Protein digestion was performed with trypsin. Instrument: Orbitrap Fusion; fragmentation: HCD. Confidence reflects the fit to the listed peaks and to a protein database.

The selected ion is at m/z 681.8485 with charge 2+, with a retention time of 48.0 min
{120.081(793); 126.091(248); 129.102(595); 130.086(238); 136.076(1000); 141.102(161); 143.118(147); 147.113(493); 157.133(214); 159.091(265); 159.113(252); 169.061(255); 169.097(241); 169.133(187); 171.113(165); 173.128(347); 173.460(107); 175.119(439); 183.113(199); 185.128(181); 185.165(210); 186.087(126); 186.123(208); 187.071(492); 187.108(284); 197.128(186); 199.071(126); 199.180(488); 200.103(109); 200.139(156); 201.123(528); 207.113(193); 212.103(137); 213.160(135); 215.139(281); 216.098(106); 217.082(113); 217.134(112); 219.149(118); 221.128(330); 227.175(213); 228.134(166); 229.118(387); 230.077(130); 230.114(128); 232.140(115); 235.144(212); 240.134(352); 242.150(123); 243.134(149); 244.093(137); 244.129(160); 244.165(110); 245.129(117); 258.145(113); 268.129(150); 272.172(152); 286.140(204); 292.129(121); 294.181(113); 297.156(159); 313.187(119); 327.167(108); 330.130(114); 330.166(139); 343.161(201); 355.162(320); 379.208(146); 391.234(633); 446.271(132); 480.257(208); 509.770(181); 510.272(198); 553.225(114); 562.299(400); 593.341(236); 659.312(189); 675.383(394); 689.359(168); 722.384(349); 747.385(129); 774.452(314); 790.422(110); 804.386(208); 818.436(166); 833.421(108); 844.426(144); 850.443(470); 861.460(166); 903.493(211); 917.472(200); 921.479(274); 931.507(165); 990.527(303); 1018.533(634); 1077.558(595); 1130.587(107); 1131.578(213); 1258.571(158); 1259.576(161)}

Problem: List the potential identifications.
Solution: EGVSSEVLGNPFK - 99%

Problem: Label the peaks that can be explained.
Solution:
| m/z | ion |
|---|---|
| 120.081 | imm F |
| 129.102 | y1-H2O+ |
| 130.086 | y1-NH3+ |
| 147.113 | y1+ |
| 169.061 | b2-H2O+ |
| 187.071 | b2+ |
| 244.129 | int. GVS |
| 258.145 | a3+ |
| 268.129 | b3-H2O+ |
| 286.140 | b3+ |
| 294.181 | y2+ |
| 355.162 | b4-H2O+ |
| 391.234 | y3+ |
| 562.299 | y5+ |
| 675.383 | y6+ |
| 774.452 | y7+ |
| 903.493 | y8+ |
| 990.527 | y9+ |
| 1077.558 | y10+ |